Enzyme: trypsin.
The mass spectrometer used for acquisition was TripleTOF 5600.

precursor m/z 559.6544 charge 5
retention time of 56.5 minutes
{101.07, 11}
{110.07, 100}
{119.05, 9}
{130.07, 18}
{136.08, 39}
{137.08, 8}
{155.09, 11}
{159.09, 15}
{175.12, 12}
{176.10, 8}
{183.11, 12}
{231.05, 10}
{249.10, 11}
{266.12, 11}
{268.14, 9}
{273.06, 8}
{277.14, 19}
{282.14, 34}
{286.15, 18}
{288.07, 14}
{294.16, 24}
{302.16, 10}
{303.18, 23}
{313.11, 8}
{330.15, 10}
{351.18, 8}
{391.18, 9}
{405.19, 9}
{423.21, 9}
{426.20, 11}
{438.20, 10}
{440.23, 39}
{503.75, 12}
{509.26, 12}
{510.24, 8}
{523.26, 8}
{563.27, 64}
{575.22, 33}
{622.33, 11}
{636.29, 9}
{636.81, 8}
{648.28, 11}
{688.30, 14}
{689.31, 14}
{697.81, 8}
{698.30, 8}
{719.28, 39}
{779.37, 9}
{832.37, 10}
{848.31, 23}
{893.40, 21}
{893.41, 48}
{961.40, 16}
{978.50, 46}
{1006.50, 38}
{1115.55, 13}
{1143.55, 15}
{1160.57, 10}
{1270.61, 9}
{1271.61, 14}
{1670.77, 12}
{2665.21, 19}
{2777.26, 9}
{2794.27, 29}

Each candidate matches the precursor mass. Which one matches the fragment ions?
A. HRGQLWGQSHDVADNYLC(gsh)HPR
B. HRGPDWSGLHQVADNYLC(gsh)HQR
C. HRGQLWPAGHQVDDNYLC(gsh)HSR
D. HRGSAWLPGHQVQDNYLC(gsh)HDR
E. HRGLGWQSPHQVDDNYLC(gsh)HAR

HRGPDWSGLHQVADNYLC(gsh)HQR, labeled B.

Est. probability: 0.90
Assignments:
| m/z | ion |
|---|---|
| 175.12 | y1 |
| 303.18 | y2 |
| 440.23 | y3 |
| 848.31 | y4 |
| 961.40 | y5 |
| 294.16 | b2 |
| 351.18 | b3 |
| 176.10 | b3²⁺ |
| 563.27 | b5 |
| 282.14 | b5²⁺ |
| 893.40 | b8 |
| 1006.50 | b9 |
| 503.75 | b9²⁺ |
| 1143.55 | b10 |
| 1271.61 | b11 |
| 1670.77 | b15 |
| 286.15 | y2-NH3 |
| 423.21 | y3-NH3 |
| 277.14 | b2-NH3 |
| 438.20 | b8-H2O²⁺ |
| 1115.55 | a10 |
| 266.12 | int. HQ |
| 110.07 | immonium H |
| 136.08 | immonium Y |
| 159.09 | immonium W |